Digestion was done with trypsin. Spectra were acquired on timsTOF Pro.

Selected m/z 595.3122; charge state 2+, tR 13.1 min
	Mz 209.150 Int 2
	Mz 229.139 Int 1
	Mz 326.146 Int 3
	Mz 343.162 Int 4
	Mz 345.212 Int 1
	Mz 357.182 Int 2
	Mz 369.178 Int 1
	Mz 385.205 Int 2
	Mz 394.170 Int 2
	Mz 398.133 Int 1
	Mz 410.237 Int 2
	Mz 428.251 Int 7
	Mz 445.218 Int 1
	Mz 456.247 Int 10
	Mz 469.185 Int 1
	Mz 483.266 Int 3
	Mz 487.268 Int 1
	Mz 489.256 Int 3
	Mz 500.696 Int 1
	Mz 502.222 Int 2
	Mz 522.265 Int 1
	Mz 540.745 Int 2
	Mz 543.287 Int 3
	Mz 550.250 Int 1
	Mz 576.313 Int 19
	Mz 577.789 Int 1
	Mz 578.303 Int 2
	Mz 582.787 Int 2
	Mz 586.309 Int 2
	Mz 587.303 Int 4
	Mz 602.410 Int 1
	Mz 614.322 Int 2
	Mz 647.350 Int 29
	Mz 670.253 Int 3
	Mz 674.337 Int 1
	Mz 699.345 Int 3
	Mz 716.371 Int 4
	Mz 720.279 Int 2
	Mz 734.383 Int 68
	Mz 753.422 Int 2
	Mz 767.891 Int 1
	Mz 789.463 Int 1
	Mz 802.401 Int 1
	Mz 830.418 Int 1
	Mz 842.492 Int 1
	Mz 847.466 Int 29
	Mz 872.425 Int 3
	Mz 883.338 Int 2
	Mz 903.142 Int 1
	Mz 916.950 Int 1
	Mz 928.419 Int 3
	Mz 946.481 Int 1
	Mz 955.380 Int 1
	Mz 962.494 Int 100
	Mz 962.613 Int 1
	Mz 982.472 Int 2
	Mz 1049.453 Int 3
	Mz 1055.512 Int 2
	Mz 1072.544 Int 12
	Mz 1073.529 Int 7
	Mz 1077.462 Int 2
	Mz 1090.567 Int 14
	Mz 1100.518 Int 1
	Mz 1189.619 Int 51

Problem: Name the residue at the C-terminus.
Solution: Arginine, symbol R.

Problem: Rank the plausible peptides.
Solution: VQDLSASSNLR
Assignment confidence: confident

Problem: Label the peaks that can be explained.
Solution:
b3	343.162
a4	428.251
b4	456.247
y5	576.313
p-H2O 2+	586.309
b6	614.322
y6	647.350
y7-H2O	716.371
y7	734.383
y8	847.466
y9	962.494
y10-H2O	1072.544
y10-NH3	1073.529
p	1189.619

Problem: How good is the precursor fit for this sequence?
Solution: Theoretical m/z 595.3122; mass error 0.0 ppm.

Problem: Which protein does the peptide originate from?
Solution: Uncharacterized protein (AM588_10008965, A0A0W8D7J5), residues 90 to 100; number of other genes with the same peptide: 1.

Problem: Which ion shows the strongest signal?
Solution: The peak at m/z 962.494 is the ion y9, which here means the last 9 residues (DLSASSNLR), charge 1+.